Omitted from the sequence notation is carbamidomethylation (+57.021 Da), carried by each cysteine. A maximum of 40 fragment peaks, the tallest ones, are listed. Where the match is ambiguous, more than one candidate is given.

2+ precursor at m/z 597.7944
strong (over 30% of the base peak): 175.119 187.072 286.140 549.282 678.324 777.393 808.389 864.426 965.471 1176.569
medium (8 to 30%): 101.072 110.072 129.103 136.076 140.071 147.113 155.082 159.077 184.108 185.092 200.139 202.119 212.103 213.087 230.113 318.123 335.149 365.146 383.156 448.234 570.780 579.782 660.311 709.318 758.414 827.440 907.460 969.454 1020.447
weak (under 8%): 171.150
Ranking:
  QTTSVETLCR - 0.99
Theoretical neutral mass: 1193.5710 Da; Error: +2.7 ppm; Share of listed intensity explained: 49%; Cleavages seen: 8 of 9; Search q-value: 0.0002; From protein: Casein kinase I isoform 2 (CK1.2, B9VVJ6); Residues: 238-247; Neutral mass: 1193.574 Da; Stretches of unproven order: Q1-T2
Matched peaks: a1 (101.072), y1 (175.119), a2 (202.119), b2-H2O (212.103), b2-NH3 (213.087), b2 (230.113), y2-NH3 (318.123), y2 (335.149), y3 (448.234), y4 (549.282), y5-H2O (660.311), y5 (678.324), y6 (777.393), y7 (864.426), y8 (965.471)

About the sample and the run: organism=Trypanosoma brucei. Sample conditions: material: cells; time: bloodstream form. Proteins were proteolysed with trypsin. Spectrometer: Q Exactive. Where isotope peaks gave a fragment's charge, it was converted to its singly charged m/z.